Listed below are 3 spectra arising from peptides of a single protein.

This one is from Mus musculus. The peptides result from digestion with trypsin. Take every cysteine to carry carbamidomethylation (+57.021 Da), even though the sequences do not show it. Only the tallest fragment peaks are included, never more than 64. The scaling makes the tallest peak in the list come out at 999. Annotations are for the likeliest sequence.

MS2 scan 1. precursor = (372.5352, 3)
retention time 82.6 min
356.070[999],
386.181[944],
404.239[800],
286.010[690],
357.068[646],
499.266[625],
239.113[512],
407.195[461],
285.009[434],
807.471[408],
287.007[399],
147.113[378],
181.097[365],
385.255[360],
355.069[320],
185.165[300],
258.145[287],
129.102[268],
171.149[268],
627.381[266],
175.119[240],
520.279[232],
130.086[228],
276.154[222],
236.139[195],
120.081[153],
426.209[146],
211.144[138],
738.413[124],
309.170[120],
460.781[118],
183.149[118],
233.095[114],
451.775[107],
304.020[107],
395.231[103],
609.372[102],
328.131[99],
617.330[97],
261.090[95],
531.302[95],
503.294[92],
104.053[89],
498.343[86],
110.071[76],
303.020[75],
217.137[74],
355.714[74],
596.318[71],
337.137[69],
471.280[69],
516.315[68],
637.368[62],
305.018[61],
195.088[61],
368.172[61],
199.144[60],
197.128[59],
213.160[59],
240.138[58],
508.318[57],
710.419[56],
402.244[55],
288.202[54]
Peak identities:
mz,ion
104.05,immonium M
110.07,immonium H
120.08,immonium F
129.10,y1-H2O+
130.09,y1-NH3+
147.11,y1+
239.11,b2+
258.15,y2-H2O+
276.15,y2+
309.17,y5++
368.17,b3-H2O+
386.18,b3+
407.20,y3+
499.27,b4+
520.28,y4+
596.32,b5+
617.33,y5+
Leading candidate: THFLPLMEK [99%]

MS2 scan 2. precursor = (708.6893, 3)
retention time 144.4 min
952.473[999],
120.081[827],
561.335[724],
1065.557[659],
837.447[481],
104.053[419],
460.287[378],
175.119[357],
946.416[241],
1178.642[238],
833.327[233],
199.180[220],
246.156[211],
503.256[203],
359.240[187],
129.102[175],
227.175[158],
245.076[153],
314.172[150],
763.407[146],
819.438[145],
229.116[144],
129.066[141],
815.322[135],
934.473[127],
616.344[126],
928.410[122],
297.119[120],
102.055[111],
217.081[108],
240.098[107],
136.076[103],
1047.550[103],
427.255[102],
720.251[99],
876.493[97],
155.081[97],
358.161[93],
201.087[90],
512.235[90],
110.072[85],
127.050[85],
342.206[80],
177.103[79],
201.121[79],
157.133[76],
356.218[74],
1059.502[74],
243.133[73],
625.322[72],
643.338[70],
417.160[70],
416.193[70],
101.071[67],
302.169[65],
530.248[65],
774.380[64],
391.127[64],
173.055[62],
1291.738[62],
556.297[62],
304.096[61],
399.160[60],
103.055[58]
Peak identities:
mz,ion
102.06,immonium E
104.05,immonium M
120.08,immonium F
173.06,b2+
175.12,y1+
199.18,int LL-CO
201.09,int EA
201.12,int LD-CO
217.08,int SE
227.18,int LL
229.12,int LD
243.13,int EL
245.08,int DE
246.16,y2+
304.10,b3+
314.17,int AEL
356.22,int ELL
358.16,int LDE
359.24,y3+
391.13,b4+
417.16,int SEAE
427.26,int AELL
460.29,y4+
561.34,y5+
720.25,b7+
815.32,b8-H2O+
819.44,y7-H2O+
833.33,b8+
837.45,y7+
928.41,b9-H2O+
946.42,b9+
952.47,y8+
1047.55,y9-H2O+
1059.50,b10+
1065.56,y9+
1178.64,y10+
Leading candidate: GDMSEAELLILDEFTTLAR [99%]

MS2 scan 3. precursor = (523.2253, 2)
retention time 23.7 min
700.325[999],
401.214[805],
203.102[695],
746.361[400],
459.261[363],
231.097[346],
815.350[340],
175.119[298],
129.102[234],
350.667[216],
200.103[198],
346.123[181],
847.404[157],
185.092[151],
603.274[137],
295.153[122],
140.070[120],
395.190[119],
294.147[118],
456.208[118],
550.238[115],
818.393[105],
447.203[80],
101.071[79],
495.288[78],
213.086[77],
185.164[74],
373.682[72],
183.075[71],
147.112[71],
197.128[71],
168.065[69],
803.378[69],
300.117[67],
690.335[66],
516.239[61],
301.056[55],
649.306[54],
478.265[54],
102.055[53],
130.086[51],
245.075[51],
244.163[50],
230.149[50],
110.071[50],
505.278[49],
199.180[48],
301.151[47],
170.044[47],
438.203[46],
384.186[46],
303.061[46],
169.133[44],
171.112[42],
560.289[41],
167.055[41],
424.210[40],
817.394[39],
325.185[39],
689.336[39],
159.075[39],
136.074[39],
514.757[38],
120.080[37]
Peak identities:
mz,ion
102.06,immonium E
175.12,y1+
185.09,int PS
203.10,a2+
213.09,b2-H2O+
231.10,b2+
245.08,int ED
300.12,int DPS
346.12,b3+
350.67,y6++
384.19,y3-NH3+
401.21,y3+
516.24,y4+
603.27,y5+
700.33,y6+
815.35,y7+
Leading candidate: TEDPSDPER [99%]
Likely interfering peptide: AQTPVQSCR/2 at m/z 523.76, with b2+ 200.10, b3+ 301.15, y4+ 550.24, y5+ 649.31, y6+ 746.36, y7+ 847.40

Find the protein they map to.
Ryanodine receptor 2 (Ryr2, E9Q401).